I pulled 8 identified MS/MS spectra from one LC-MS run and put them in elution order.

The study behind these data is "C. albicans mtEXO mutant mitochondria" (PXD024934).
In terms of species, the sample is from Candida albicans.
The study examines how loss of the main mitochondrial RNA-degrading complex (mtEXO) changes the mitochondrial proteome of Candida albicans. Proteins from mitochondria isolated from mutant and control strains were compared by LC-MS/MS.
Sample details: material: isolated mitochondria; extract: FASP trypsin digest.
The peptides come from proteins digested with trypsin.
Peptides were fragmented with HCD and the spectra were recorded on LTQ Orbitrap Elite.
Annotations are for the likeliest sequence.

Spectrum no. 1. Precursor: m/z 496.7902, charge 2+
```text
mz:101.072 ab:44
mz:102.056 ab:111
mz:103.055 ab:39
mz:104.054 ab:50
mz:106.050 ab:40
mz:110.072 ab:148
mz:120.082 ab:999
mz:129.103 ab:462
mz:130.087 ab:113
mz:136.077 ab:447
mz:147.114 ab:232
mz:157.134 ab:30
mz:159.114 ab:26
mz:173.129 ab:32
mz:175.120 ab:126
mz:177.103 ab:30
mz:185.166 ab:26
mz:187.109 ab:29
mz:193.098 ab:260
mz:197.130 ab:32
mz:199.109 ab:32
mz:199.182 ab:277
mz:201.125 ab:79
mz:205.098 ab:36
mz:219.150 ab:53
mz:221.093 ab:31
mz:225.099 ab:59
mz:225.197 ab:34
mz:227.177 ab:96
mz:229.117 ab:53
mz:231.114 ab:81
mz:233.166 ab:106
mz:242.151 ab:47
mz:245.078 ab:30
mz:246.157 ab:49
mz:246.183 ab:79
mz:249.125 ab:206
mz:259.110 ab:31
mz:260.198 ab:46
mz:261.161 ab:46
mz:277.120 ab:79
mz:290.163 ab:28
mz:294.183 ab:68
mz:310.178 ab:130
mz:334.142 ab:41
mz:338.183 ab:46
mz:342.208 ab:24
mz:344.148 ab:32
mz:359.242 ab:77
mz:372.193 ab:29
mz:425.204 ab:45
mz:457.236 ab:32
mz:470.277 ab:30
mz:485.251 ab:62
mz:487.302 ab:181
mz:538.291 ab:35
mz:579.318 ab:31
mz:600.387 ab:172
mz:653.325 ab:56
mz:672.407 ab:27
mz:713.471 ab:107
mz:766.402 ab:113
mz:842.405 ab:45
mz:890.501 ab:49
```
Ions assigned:
- y1-H2O, 129.103
- imm. Y, 136.077
- a2, 199.182
- y1, 147.114
- y2, 310.178
- y6, 766.402
- y1-NH3, 130.087
- b2, 227.177
- y3, 425.204
- y4, 538.291
- int. DID, 344.148
Proposed peptide: LLLDIDYK (near certain, 99%)
Species: Candida albicans; Precursor neutral mass: 991.566 Da; Order not shown by the fragments: L3-D4

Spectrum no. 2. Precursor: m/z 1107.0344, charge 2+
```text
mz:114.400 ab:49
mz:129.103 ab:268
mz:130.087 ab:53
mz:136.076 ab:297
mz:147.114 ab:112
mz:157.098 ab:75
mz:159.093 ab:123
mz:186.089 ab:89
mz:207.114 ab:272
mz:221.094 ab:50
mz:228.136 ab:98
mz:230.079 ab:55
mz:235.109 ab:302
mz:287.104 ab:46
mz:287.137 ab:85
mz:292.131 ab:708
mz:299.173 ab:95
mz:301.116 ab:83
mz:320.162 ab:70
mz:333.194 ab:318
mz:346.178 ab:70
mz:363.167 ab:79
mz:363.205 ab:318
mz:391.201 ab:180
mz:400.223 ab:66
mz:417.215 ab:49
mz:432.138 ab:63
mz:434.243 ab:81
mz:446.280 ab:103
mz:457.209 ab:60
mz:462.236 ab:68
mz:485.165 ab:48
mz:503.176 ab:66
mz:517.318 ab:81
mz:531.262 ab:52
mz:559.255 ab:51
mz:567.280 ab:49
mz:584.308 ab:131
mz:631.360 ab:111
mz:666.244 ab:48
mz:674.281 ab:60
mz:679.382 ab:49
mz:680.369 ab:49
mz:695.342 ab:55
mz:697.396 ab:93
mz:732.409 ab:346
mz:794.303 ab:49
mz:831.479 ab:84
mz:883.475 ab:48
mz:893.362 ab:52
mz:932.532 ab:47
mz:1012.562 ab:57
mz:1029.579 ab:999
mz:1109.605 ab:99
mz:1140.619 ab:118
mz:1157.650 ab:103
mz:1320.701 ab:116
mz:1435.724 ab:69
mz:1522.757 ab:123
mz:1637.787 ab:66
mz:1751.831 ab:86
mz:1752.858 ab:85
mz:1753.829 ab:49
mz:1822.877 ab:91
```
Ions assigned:
- y9, 1029.579
- b3, 292.131
- y6, 732.409
- y2, 333.194
- a4, 363.205
- b2, 235.109
- imm. Y, 136.076
- a2, 207.114
- y1-H2O, 129.103
- b4, 391.201
- int. PTVTNA, 584.308
- y13, 1522.757
- imm. W, 159.093
- y10-NH3, 1140.619
- y11, 1320.701
- y1, 147.114
- y5, 631.360
- y10, 1157.650
- y3, 446.280
- int. GVA, 228.136
- int. NAL, 299.173
- y16, 1822.877
- int. AN, 186.089
- y15, 1751.831
- int. TNA, 287.137
- y7, 831.479
- int. AND, 301.116
- y4, 517.318
- a5, 434.243
- int. GV, 157.098
- int. YGV, 320.162
- y12, 1435.724
- b5, 462.236
- int. TNAL, 400.223
- y14, 1637.787
- int. NDSD, 432.138
- b7-NH3, 674.281
- y9-NH3, 1012.562
- int. ND, 230.079
- y1-NH3, 130.087
- b9, 893.362
- b6-NH3, 559.255
- int. YG, 221.094
- y8, 932.532
Proposed peptide: AYGVANDSDYQPTVTNALWK (near certain, 99%)
Species: Candida albicans; Precursor neutral mass: 2212.054 Da; Order not shown by the fragments: A1-Y2

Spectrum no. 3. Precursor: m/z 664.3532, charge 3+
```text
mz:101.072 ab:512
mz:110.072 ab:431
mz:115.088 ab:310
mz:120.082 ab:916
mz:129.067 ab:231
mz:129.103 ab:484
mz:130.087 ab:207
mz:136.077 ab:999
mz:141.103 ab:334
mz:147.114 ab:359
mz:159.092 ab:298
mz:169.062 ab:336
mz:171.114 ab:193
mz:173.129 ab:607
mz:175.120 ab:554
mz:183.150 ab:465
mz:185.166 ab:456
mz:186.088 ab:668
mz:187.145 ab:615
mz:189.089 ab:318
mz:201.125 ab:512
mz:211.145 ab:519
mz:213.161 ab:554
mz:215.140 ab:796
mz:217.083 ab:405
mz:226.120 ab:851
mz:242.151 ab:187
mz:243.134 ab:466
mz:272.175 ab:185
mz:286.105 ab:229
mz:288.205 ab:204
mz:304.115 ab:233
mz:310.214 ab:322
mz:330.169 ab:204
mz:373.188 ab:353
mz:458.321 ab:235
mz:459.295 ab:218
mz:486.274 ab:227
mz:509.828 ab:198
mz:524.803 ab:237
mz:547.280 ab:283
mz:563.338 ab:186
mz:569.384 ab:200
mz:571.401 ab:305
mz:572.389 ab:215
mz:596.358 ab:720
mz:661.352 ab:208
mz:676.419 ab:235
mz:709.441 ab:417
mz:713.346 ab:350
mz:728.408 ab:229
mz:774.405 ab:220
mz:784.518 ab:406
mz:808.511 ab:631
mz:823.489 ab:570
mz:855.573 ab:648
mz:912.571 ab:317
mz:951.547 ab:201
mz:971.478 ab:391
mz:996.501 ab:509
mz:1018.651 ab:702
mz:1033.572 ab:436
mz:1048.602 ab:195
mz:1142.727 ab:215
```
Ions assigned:
- imm. F, 120.082
- b2, 211.145
- imm. Q, 101.072
- y8, 996.501
- y1-H2O, 129.103
- a2, 183.150
- imm. H, 110.072
- y1, 147.114
- y9++, 547.280
- b6, 728.408
- b4, 486.274
- y1-NH3, 130.087
Proposed peptide: LPQFIELGPPDLC(cam)NIHK (very likely, 90%)
Species: Candida albicans; Precursor neutral mass: 1990.038 Da; Order not shown by the fragments: L1-P2, Q3-F4, I5-E6, L7-G8, P10-H16

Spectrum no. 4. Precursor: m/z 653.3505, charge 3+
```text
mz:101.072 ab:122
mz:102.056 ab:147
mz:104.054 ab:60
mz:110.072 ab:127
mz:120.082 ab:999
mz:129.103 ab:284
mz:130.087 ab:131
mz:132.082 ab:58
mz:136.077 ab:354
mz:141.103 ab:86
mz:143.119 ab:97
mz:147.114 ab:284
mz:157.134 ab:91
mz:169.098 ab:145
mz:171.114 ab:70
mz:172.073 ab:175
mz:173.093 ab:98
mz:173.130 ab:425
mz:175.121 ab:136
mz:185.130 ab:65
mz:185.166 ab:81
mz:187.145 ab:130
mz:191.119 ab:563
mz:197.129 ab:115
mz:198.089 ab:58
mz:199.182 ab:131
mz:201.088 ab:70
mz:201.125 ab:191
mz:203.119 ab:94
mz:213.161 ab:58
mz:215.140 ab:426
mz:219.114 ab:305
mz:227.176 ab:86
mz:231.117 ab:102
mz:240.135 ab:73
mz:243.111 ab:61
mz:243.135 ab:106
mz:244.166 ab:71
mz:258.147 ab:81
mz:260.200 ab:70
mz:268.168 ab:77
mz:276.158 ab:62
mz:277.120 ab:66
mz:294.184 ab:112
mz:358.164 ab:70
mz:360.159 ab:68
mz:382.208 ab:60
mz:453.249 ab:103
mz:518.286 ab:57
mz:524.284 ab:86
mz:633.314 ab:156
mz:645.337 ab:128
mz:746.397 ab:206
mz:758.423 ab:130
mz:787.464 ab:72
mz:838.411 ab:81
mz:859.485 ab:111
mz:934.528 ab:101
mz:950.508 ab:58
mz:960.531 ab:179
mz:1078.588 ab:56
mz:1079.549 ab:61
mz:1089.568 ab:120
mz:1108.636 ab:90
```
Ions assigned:
- imm. F, 120.082
- a2, 215.140
- y1-H2O, 129.103
- y1, 147.114
- a1, 102.056
- y1-NH3, 130.087
- y3++, 197.129
- y2, 294.184
- b2, 243.135
- int. PAVNA, 453.249
- int. PAVNAA, 524.284
- int. PAV, 268.168
- y9, 1079.549
- int. PAVN, 382.208
- y8, 950.508
Proposed peptide: EIPAVNAAIENNDTLVFK (very likely, 90%)
Species: Candida albicans; Precursor neutral mass: 1957.030 Da; Order not shown by the fragments: E1-I2, P3-I9, N11-L15
Likely co-fragmented peptide: AFETLIDEIEK (2+, m/z 654.34): b2 219.114, y2 276.158, y4 518.286, y5 633.314, y6 746.397, y7 859.485, y8 960.531, y9 1089.568

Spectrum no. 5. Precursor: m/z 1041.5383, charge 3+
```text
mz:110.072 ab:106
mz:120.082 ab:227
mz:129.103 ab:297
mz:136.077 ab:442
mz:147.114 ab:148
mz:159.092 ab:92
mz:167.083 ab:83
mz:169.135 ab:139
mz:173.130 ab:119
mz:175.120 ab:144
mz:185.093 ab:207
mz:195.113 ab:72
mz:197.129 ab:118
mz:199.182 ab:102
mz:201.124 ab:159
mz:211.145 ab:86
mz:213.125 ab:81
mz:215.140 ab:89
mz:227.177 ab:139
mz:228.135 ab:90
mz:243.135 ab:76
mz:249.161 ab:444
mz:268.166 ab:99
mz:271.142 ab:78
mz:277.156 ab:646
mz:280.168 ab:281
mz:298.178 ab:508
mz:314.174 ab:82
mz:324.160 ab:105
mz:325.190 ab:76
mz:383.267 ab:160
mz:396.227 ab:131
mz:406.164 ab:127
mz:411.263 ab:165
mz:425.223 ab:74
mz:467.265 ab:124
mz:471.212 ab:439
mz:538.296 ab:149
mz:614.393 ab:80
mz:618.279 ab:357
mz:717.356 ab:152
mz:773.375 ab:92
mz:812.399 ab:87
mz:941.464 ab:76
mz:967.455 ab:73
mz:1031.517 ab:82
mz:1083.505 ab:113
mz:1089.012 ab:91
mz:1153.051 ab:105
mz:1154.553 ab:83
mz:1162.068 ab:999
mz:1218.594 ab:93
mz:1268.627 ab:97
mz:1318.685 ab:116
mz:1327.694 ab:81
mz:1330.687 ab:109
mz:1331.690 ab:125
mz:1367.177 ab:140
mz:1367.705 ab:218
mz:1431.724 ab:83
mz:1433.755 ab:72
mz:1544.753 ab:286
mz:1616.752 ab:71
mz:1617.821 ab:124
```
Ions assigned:
- y20++, 1162.068
- b2, 277.156
- int. IPS, 298.178
- a2, 249.161
- imm. Y, 136.077
- y1-H2O, 129.103
- int. IPS-H2O, 280.168
- imm. F, 120.082
- int. LIPS, 411.263
- y1, 147.114
- int. EEF, 406.164
- y20-H2O++, 1153.051
- y10, 1268.627
- y3, 425.223
Proposed peptide: YLIPSIIPPSQSSIDKDKETINEEFMK (very likely, 90%)
Species: Candida albicans; Precursor neutral mass: 3121.593 Da; Order not shown by the fragments: Y1-L2, I3-I7, P8-D17, K18-E24, F25-M26

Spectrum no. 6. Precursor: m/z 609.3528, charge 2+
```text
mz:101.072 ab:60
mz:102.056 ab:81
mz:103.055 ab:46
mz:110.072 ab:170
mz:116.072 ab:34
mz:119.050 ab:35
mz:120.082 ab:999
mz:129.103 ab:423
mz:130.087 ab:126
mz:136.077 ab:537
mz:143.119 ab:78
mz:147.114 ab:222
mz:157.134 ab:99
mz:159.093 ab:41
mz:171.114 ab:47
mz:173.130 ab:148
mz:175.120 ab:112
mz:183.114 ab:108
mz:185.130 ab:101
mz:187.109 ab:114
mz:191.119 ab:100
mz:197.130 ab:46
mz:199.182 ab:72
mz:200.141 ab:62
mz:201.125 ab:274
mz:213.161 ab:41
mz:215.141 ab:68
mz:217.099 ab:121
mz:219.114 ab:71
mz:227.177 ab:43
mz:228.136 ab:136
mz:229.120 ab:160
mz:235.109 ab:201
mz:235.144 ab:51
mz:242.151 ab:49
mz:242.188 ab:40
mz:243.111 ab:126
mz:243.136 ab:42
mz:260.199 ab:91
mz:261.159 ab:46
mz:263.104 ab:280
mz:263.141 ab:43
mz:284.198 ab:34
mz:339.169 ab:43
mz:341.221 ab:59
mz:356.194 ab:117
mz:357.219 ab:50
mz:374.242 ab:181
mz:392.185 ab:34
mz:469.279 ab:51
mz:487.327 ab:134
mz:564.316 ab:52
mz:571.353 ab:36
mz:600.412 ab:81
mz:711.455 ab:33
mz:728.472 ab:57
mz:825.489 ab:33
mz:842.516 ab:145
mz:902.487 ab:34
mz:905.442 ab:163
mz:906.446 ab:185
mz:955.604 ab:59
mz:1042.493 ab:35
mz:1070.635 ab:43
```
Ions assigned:
- imm. F, 120.082
- y1-H2O, 129.103
- b2, 263.104
- y1, 147.114
- a2, 235.109
- y3, 374.242
- y7, 842.516
- y4, 487.327
- y1-NH3, 130.087
- int. INQ, 356.194
- y2, 260.199
- y5, 600.412
- imm. Q, 101.072
- int. LIN, 341.221
- y8, 955.604
- y6, 728.472
- int. INQL, 469.279
- y3-NH3, 357.219
- y9, 1070.635
- y2-H2O, 242.188
- y7-NH3, 825.489
Proposed peptide: FDINQLINLK (near certain, 99%)
Species: Candida albicans; Precursor neutral mass: 1216.691 Da; Order not shown by the fragments: none

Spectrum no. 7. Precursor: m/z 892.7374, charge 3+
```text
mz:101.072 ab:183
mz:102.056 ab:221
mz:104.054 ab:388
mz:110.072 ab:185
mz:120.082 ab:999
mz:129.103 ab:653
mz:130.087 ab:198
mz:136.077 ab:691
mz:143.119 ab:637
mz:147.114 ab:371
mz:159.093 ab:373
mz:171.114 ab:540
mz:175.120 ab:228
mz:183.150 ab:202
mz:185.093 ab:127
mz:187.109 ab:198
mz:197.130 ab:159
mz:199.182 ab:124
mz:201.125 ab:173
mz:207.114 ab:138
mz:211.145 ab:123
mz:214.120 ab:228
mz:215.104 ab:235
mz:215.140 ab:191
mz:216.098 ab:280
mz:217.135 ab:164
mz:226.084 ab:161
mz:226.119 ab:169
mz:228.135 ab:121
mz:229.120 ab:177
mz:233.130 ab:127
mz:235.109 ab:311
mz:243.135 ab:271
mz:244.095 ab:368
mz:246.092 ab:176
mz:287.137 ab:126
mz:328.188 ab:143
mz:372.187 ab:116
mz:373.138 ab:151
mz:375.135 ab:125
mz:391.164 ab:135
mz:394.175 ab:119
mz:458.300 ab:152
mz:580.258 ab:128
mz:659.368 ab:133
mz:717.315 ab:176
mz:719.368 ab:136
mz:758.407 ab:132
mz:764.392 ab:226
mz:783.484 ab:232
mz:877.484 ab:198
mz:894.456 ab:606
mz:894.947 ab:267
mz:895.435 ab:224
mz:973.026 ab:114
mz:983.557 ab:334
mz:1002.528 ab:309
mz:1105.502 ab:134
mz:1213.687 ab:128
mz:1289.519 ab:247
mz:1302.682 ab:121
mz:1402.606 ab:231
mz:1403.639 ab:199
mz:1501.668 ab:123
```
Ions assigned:
- imm. F, 120.082
- y1-H2O, 129.103
- a2, 143.119
- b2, 171.114
- imm. W, 159.093
- y1, 147.114
- y10, 1289.519
- y11, 1402.606
- imm. E, 102.056
- y1-NH3, 130.087
- imm. H, 110.072
- y5, 717.315
- int. VEV, 328.188
- int. NEF, 391.164
- y4, 580.258
- y12, 1501.668
- y3, 394.175
Proposed peptide: GLVNEFDGDVEVLDDLNDHWC(cam)SK (very likely, 90%)
Species: Candida albicans; Precursor neutral mass: 2675.190 Da; Order not shown by the fragments: G1-L2, V3-E11, D14-D18, C21-S22

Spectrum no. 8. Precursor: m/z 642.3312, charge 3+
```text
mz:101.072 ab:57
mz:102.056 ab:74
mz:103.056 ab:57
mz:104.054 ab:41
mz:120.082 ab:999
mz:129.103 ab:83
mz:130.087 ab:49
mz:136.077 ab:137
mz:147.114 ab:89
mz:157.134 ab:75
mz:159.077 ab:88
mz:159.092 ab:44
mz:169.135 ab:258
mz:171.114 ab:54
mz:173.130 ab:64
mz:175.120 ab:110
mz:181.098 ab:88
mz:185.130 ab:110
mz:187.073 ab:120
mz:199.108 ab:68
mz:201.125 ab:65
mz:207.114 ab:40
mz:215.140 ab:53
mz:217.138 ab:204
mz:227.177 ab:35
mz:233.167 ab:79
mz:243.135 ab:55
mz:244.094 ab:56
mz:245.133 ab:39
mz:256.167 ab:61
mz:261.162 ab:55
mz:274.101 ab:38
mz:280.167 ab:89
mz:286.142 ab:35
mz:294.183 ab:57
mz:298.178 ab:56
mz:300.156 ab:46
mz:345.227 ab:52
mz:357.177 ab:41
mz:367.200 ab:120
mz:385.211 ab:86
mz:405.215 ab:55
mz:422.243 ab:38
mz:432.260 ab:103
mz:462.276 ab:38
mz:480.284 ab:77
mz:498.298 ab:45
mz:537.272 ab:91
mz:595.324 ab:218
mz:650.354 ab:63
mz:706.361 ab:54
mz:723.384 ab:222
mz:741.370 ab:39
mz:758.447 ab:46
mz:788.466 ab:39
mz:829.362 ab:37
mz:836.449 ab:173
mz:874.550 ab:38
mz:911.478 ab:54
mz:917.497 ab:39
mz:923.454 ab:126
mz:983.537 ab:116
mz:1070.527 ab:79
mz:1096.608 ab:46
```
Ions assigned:
- imm. F, 120.082
- y6, 723.384
- y5, 595.324
- imm. Y, 136.077
- b2, 187.073
- y8, 983.537
- y1, 175.120
- int. AL, 185.130
- y4, 432.260
- a2, 159.077
- int. LF-CO, 233.167
- int. AL-CO, 157.134
- imm. E, 102.056
- imm. Q, 101.072
- int. LF, 261.162
- int. LQY, 405.215
- int. LE, 243.135
- int. GL, 171.114
- y6-NH3, 706.361
- int. LE-CO, 215.140
- y3, 345.227
- b3, 300.156
- b8, 829.362
- int. DGL, 286.142
- int. LL, 227.177
Proposed peptide: DALEDDGLLFLQYSGLR (near certain, 99%)
Species: Candida albicans; Precursor neutral mass: 1923.972 Da; Order not shown by the fragments: D1-A2, E4-L8, F10-L11, G15-L16